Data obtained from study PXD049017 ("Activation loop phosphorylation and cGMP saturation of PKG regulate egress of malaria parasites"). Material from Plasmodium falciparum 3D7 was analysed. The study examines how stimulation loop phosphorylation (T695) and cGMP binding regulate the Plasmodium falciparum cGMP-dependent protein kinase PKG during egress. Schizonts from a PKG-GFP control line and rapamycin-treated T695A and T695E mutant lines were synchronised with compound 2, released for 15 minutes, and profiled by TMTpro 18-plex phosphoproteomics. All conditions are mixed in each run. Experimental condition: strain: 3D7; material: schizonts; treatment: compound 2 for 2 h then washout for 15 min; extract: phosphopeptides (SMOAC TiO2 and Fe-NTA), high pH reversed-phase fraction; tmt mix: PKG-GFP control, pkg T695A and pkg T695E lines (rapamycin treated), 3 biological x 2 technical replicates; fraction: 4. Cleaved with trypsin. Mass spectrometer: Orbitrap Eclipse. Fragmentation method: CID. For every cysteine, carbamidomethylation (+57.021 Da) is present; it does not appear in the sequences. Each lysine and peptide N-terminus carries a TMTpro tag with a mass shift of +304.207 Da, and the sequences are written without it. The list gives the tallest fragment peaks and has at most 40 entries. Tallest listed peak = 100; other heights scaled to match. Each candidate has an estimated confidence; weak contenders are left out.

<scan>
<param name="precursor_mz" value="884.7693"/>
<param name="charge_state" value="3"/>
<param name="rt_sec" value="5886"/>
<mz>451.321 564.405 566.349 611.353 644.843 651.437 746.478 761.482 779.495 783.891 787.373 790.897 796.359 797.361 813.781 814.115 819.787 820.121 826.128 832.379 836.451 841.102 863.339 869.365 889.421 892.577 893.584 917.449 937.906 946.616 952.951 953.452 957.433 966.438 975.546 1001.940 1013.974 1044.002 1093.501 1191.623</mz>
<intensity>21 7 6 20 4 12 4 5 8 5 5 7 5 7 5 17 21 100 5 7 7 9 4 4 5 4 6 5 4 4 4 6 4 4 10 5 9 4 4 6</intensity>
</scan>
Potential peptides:
#1 TNIINDS[Phospho]NDT[Phospho]HALQSLK	98%
PTMs: phosphorylation on S7 and phosphorylation on T10; Formula: C94[13C]14H182N26[15N]4O42P2; Calculated mass: 2651.2854 Da; Precursor mass error: +0.2 ppm; Explained intensity: 21%; Backbone bonds with an ion: 7 of 16; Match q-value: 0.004; From protein: Zinc finger protein, putative (PF3D7_1468400, A0A144A3J8); Protein positions: 803-819; Observed mass: 2651.286 Da
Assignments: 451.321 [y1], 564.405 [y2], 651.437 [y3], 746.478 [b4], 761.482 [y4-H2O], 779.495 [y4], 796.359 [b11-H3PO4^2], 892.577 [y5], 975.546 [b6], 1001.940 [y14-NH3^2]